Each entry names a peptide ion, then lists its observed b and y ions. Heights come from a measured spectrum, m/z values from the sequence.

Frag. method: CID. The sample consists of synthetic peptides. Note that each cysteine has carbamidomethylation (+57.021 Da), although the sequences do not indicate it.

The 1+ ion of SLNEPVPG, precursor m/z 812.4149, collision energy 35
369.213 / 1000 <y4>
444.209 / 900 <b4>
498.256 / 300 <y5>
541.262 / 200 <b5>
612.299 / 700 <y6>
640.330 / 10000 <b6>
737.383 / 200 <b7>

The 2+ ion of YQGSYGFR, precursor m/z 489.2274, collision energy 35
292.129 / 4399 <b2>
322.187 / 100 <y2>
349.151 / 300 <b3>
379.209 / 600 <y3>
407.696 / 600 <y7(2+)>
436.183 / 200 <b4>
542.272 / 600 <y4>
629.304 / 500 <y5>
686.326 / 10000 <y6>
814.384 / 200 <y7>

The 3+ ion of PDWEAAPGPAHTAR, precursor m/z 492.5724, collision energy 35
175.119 / 200 <y1>
213.087 / 1400 <b2>
242.635 / 300 <y4(2+)>
246.156 / 200 <y2>
326.680 / 1500 <y6(2+)>
347.204 / 400 <y3>
355.191 / 800 <y7(2+)>
399.166 / 900 <b3>
403.717 / 10000 <y8(2+)>
439.236 / 2100 <y9(2+)>
474.754 / 2400 <y10(2+)>
484.263 / 2400 <y4>
528.209 / 900 <b4>
539.275 / 1500 <y11(2+)>
555.300 / 400 <y5>
565.257 / 400 <b11(2+)>
599.246 / 1000 <b5>
615.781 / 500 <b12(2+)>
632.315 / 3301 <y12(2+)>
651.299 / 100 <b13(2+)>
652.353 / 1801 <y6>
670.283 / 1200 <b6>
689.829 / 800 <y13(2+)>
709.374 / 700 <y7>
806.427 / 2000 <y8>
824.357 / 400 <b8>
877.464 / 100 <y9>
948.501 / 200 <y10>

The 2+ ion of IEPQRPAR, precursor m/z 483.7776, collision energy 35
175.119 / 500 <y1>
243.134 / 300 <b2>
340.187 / 100 <b3>
343.209 / 700 <y3>
362.714 / 10000 <y6(2+)>
427.236 / 800 <y7(2+)>
468.245 / 1801 <b4>
499.310 / 200 <y4>
624.346 / 400 <b5>
627.369 / 200 <y5>
724.421 / 800 <y6>
792.436 / 500 <b7>

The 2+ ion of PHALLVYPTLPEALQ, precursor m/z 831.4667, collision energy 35
235.119 / 100 <b2>
260.160 / 200 <y2>
331.198 / 100 <y3>
419.240 / 200 <b4>
532.324 / 1100 <b5>
557.293 / 7798 <y5>
631.393 / 6201 <b6>
666.372 / 400 <b12(2+)>
670.377 / 600 <y6>
701.890 / 3201 <b13(2+)>
758.432 / 5898 <b14(2+)>
771.425 / 300 <y7>
782.940 / 100 <y14(2+)>
794.456 / 10000 <b7>
868.477 / 8901 <y8>
891.509 / 300 <b8>
992.556 / 600 <b9>
1031.541 / 6899 <y9>
1105.641 / 9800 <b10>
1130.609 / 500 <y10>
1202.693 / 200 <b11>
1243.693 / 200 <y11>
1331.736 / 500 <b12>
1402.773 / 1200 <b13>
1515.857 / 1400 <b14>

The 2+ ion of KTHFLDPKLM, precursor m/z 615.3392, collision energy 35
263.142 / 400 <y2>
367.209 / 200 <b3>
391.237 / 100 <y3>
484.272 / 1200 <b8(2+)>
488.290 / 7798 <y4>
500.768 / 400 <y8(2+)>
514.277 / 400 <b4>
540.814 / 4500 <b9(2+)>
551.292 / 900 <y9(2+)>
603.317 / 700 <y5>
627.361 / 400 <b5>
716.401 / 300 <y6>
742.388 / 10000 <b6>
839.441 / 900 <b7>
863.470 / 300 <y7>
967.536 / 800 <b8>
1000.528 / 300 <y8>
1101.576 / 500 <y9>

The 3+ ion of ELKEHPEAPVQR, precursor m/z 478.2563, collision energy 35
398.719 / 10000 <y7(2+)>
499.299 / 1290 <y4>
570.336 / 1290 <y5>
595.817 / 645 <y10(2+)>
637.330 / 645 <b5>

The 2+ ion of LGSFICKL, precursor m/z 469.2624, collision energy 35
171.113 / 3530 <b2>
258.145 / 2354 <b3>
260.197 / 3530 <y2>
384.210 / 2942 <y6(2+)>
403.715 / 4119 <b7(2+)>
405.213 / 3530 <b4>
412.720 / 4119 <y7(2+)>
420.228 / 8823 <y3>
518.297 / 3530 <b5>
533.312 / 10000 <y4>
678.328 / 2942 <b6>
680.380 / 5293 <y5>
767.412 / 9414 <y6>
806.423 / 5293 <b7>
824.433 / 5884 <y7>

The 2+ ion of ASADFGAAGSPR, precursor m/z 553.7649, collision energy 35
175.119 / 300 <y1>
230.114 / 200 <b3>
272.172 / 3301 <y2>
345.140 / 1899 <b4>
359.204 / 4700 <y3>
381.698 / 500 <y8(2+)>
416.225 / 8901 <y4>
439.212 / 300 <y9(2+)>
474.730 / 2800 <y10(2+)>
487.262 / 6602 <y5>
492.209 / 4099 <b5>
518.246 / 1100 <y11(2+)>
558.299 / 500 <y6>
615.321 / 10000 <y7>
620.267 / 3101 <b7>
691.305 / 4700 <b8>
748.326 / 2500 <b9>
762.389 / 4399 <y8>
835.358 / 2300 <b10>
877.416 / 2300 <y9>
932.411 / 100 <b11>
948.453 / 1100 <y10>

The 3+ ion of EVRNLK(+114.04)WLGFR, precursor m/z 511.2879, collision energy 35
175.119 / 200 <y1>
229.118 / 100 <b2>
322.187 / 500 <y2>
339.690 / 1000 <y5(2+)>
379.209 / 10000 <y3>
385.219 / 300 <b3>
427.746 / 2600 <b6(2+)>
460.759 / 1700 <y6(2+)>
492.293 / 6602 <y4>
517.301 / 300 <y7(2+)>
520.785 / 1700 <b7(2+)>
577.327 / 3101 <b8(2+)>
605.838 / 200 <b9(2+)>
612.346 / 2100 <b5>
652.373 / 1300 <y9(2+)>
678.372 / 8198 <y5>
679.372 / 3201 <b10(2+)>
854.484 / 500 <b6>
920.510 / 200 <y6>

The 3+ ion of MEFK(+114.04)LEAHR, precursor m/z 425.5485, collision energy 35
156.593 / 800 <y2(2+)>
175.119 / 500 <y1>
192.111 / 200 <y3(2+)>
256.632 / 100 <y4(2+)>
261.090 / 1500 <b2>
312.178 / 500 <y2>
313.174 / 500 <y5(2+)>
325.652 / 300 <b4(2+)>
382.194 / 700 <b5(2+)>
383.215 / 1300 <y3>
408.159 / 1700 <b3>
434.243 / 400 <y6(2+)>
446.715 / 200 <b6(2+)>
482.234 / 200 <b7(2+)>
507.778 / 10000 <y7(2+)>
512.258 / 1200 <y4>
550.763 / 500 <b8(2+)>
572.299 / 5298 <y8(2+)>
625.342 / 700 <y5>
650.297 / 300 <b4>

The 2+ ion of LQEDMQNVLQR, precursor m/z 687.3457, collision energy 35
242.150 / 2300 <b2>
303.178 / 1899 <y2>
371.193 / 1000 <b3>
416.262 / 7598 <y3>
444.740 / 100 <y7(2+)>
486.219 / 1100 <b4>
502.253 / 300 <y8(2+)>
515.330 / 1899 <y4>
566.774 / 400 <y9(2+)>
617.260 / 1200 <b5>
629.373 / 4600 <y5>
630.804 / 3000 <y10(2+)>
745.319 / 1500 <b6>
757.432 / 3501 <y6>
859.361 / 700 <b7>
888.472 / 2400 <y7>
958.430 / 3601 <b8>
1003.499 / 3701 <y8>
1071.514 / 1500 <b9>
1132.542 / 10000 <y9>
1199.573 / 1801 <b10>